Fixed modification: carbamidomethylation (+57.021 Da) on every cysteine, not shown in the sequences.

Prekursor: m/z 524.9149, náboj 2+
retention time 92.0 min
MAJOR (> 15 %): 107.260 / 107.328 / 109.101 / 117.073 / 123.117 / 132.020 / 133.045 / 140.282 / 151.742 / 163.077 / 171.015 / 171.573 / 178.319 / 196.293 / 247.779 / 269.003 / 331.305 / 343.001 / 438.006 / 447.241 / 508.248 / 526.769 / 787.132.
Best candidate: not identified
Precursor neutral mass: 1047.815 Da

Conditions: The study covers Porphyromonas gingivalis and Homo sapiens. Experimental condition: extract: in-gel tryptic digest. The sample was digested using trypsin. Instrument used: Orbitrap Fusion Lumos. Fragmentation used: HCD.